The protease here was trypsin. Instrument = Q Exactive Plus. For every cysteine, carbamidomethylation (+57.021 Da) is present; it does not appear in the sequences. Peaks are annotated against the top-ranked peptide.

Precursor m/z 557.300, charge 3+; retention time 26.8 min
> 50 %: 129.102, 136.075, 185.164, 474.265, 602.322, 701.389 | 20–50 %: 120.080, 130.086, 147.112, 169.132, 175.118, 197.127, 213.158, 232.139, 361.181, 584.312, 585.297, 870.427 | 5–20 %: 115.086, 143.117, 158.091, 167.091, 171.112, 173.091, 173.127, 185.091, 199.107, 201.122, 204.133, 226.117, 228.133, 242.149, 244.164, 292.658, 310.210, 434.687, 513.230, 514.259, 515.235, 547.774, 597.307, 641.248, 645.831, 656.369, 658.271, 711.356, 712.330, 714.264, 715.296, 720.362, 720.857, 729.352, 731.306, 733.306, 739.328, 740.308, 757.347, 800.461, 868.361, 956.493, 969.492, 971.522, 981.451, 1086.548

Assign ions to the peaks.
175.118  y1 +R
232.139  y2 +G
361.181  y3 +E
474.265  y4 +L
602.322  y5 +Q
701.389  y6 +V
800.461  y7 +V
971.522  y9 +GN
1086.548  y10 +D
213.158  b2 +VI
870.427  b8
969.492  b9 +V
158.091  y1-NH3
584.312  y5-H2O
585.297  y5-NH3
292.658  y5-H2O 2+
720.362  y13-H2O 2+
720.857  y13-NH3 2+
711.356  b13-NH3 2+
185.164  a2
228.133  int VQ
242.149  int IQ

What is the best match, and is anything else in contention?
1. VIQDKDGNVVQLEGR (confidence 99%)

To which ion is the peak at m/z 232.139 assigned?
For m/z 232.139, the assignment is y2: the last 2 residues (GR), charge 1+.

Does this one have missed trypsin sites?
1, C-terminal to K5.

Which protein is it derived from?
glutamine--tRNA ligase (PTTT1_LOCUS11366, A0A8J9X1D8), residues 470 to 484.

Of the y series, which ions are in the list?
y1, y2, y3, y4, y5, y6, y7, y9 and y10.